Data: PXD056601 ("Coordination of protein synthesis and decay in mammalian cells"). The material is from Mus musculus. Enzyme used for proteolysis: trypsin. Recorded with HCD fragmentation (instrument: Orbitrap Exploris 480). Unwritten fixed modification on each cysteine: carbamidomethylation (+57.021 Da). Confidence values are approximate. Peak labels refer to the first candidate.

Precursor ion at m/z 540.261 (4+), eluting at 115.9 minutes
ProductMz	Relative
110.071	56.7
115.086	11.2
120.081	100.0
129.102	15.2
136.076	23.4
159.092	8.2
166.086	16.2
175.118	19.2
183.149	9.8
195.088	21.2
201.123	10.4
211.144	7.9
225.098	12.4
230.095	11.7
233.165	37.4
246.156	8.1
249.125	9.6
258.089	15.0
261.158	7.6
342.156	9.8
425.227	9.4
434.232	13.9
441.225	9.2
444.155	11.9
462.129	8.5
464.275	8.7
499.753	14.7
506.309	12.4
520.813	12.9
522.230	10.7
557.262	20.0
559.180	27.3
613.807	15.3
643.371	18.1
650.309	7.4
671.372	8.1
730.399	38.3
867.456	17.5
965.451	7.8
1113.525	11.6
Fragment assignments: imm(H) at 110.071, imm(F) at 120.081, y1 at 175.118, internal HS at 225.098, internal PC-CO at 230.095, a2 at 233.165, y2 at 246.156, internal PC at 258.089, b2 at 261.158, y7-H2O++ at 425.227, y7++ at 434.232, internal PCAD at 444.155, internal CADD at 462.129, y8++ at 499.753, y4 at 506.309, y9++ at 557.262, internal PCADD at 559.180, y10++ at 613.807, y5 at 643.371, y6 at 730.399, y7 at 867.456, y9 at 1113.525
Proposed peptide: LFPCADDLLDMHSHFLAR
Estimated confidence: 99%
Molecular formula: C96H144N26O27S2 | Calculated mass: 2157.0136 Da | Matched intensity: 70% | Backbone bonds with an ion: 10 of 17 | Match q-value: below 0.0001 | From protein: Rho guanine nucleotide exchange factor 18 (Arhgef18, Q6P9R4)